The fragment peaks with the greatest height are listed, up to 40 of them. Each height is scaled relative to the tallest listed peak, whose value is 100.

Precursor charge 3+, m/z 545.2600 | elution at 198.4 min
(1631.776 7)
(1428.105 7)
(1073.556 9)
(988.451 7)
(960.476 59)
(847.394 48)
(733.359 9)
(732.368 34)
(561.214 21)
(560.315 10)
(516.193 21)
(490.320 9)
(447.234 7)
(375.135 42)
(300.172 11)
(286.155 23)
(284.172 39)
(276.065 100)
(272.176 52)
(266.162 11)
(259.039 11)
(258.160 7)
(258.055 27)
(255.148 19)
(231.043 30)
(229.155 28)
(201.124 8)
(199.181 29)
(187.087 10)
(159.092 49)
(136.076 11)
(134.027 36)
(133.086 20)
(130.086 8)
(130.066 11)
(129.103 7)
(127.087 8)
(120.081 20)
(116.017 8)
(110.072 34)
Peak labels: 284.172 -> y2+ +HK, 447.234 -> y3+ +Y, 560.315 -> y4+ +L, 732.368 -> y6+ +GD, 847.394 -> y7+ +D, 960.476 -> y8+ +L, 1073.556 -> y9+ +I, 276.065 -> b2+ +C[Carbamidomethyl]N[Deamidated], 375.135 -> b3+ +V, 561.214 -> b4+ +W, 129.103 -> y1-H2O+, 130.086 -> y1-NH3+, 266.162 -> y2-H2O+, 258.055 -> b2-H2O+, 259.039 -> b2-NH3+, 258.160 -> internal VW-CO, 272.176 -> internal WI-CO, 286.155 -> internal VW, 300.172 -> internal WI, 110.072 -> H immonium, 136.076 -> Y immonium, 159.092 -> W immonium
Assignment: C[Carbamidomethyl]N[Deamidated]VWILDGDLYHK, probability 99%
Modified residues: carbamidomethylation on C1 and deamidation on N2 | Formula: C74H108N18O22S | Theoretical neutral mass: 1632.7606 Da | Precursor mass error: -1.5 ppm | Backbone bonds with an ion: 9 of 12 | Precursor neutral mass: 1632.758 Da | Order taken from the database: C1-N2, G8-D9, H12-K13

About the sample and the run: Sample: Homo sapiens. Sample details: strain: HEK293T; material: cells; method: Q Exactive, data-dependent MS/MS. Digestion was done with trypsin. Ion dissociation was performed by HCD.